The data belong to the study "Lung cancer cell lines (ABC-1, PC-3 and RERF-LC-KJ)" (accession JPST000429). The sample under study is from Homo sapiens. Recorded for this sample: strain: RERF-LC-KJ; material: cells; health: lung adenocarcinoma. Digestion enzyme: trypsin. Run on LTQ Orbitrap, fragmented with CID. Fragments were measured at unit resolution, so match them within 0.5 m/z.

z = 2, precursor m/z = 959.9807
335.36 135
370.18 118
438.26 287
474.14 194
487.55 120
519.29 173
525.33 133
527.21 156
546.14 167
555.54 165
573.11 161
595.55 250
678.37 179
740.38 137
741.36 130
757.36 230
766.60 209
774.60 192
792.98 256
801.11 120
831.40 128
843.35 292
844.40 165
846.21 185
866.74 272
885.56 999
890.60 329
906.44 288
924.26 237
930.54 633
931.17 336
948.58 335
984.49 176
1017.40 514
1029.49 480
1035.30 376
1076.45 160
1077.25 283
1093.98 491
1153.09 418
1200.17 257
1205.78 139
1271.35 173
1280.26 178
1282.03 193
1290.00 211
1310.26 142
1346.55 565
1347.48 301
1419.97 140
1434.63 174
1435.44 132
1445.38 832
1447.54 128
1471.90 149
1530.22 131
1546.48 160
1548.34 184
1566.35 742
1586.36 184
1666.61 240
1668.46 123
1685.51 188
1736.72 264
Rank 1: VATTTVSDDVSM(+15.99)TFITSK (prob. 0.90)
Calculated mass: 1917.9241 Da
Precursor mass error: +11.8 ppm
Organism: Homo sapiens
Precursor neutral mass: 1917.947 Da
Specificity: one end was not made by the enzyme
Explained peaks:
1445.38,y13
930.54,y8
1346.55,y12
1029.49,y9
890.60,b9
1347.48,y12+i
843.35,y7
595.55,y5
757.36,b8-H2O
474.14,b5
678.37,y6-H2O
844.40,y7+i
573.11,b6 or y10(2+)
1076.45,b11
1546.48,y14
335.36,y3